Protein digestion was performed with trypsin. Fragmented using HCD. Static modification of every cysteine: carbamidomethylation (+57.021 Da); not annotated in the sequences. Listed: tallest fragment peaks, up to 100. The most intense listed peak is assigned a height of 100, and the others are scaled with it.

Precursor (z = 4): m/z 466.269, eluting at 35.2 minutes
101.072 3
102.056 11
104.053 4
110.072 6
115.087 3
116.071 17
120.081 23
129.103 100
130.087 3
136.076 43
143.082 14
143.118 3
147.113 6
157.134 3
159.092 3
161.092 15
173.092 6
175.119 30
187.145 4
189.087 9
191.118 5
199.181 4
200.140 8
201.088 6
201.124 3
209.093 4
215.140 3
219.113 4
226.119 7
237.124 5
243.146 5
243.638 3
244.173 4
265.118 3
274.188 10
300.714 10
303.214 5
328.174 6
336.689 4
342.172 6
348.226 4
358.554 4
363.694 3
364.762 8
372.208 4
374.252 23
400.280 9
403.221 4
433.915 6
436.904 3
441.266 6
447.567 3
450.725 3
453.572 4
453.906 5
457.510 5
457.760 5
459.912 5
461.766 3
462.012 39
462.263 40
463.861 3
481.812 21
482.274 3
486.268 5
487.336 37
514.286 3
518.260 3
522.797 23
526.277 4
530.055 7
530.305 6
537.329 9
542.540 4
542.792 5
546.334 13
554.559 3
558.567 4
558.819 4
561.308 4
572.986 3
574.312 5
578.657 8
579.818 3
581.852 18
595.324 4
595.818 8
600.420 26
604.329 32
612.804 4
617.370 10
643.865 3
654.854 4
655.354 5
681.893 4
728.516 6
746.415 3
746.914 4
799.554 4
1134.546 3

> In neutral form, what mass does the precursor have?
Result 1861.047 Da; calc: (m/z − 1.00728) × 4.

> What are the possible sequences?
KNKEEAAEYAKLLAKR [99%]

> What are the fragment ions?
175.119	y1+ +R
303.214	y2+ +K
374.252	y3+ +A
487.336	y4+ +L
244.173	y4++
600.420	y5+ +L
300.714	y5++
728.516	y6+ +K
364.762	y6++
799.554	y7+ +A
400.280	y7++
481.812	y8++ +Y
546.334	y9++ +E
581.852	y10++ +A
617.370	y11++ +A
681.893	y12++ +E
746.415	y13++ +E
578.657	y15+++ +NK
243.146	b2+ +KN
450.725	b8++
1134.546	b10+ +YA
537.329	y9-H2O++
226.119	b2-NH3+
482.274	b4-H2O+
342.172	b6-NH3++
461.766	prec-H2O++++
462.012	prec-NH3++++
102.056	imm E
136.076	imm Y
462.263	prec-NH3++++ M+1
746.914	y13++ M+1

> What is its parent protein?
Small ribosomal subunit protein eS6 (RPS6, P62753), residues 201 to 216.

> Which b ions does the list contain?
b2, b8 and b10.